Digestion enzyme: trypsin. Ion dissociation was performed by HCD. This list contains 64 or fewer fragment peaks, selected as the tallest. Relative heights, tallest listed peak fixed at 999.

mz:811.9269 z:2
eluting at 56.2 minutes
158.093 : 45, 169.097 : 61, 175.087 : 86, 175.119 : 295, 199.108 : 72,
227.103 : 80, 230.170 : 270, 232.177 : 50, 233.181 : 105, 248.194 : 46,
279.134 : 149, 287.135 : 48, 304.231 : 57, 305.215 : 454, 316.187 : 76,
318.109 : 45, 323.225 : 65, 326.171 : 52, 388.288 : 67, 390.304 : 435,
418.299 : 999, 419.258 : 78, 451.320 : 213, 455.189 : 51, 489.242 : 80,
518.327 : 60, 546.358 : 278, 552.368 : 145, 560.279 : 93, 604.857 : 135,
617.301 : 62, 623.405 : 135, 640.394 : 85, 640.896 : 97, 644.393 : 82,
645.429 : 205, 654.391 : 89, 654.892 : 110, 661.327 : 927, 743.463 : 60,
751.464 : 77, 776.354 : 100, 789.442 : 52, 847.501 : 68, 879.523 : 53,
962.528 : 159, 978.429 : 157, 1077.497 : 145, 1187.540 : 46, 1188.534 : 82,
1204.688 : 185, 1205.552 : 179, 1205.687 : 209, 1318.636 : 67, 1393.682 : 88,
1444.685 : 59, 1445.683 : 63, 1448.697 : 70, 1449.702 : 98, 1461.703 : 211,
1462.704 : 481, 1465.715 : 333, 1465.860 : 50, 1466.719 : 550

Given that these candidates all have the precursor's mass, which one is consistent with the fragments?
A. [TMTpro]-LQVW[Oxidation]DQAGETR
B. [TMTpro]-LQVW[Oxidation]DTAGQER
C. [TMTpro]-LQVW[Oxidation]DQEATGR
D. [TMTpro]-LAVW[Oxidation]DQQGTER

(B)
A count of matched b and y ions gives 11 for A, 13 for B, 11 for C and 3 for D.

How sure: 0.90
Peaks accounted for:
158.093  y1-NH3
175.119  y1
287.135  y2-NH3
305.215  whole tag
318.109  internal-W[Oxidation]D
390.304  a1
418.299  b1
489.242  y4
546.358  b2
560.279  y5
645.429  b3
661.327  y6
776.354  y7
847.501  b4
962.528  b5
978.429  y8
1077.497  y9
1187.540  y10-H2O
1188.534  y10-NH3
1205.552  y10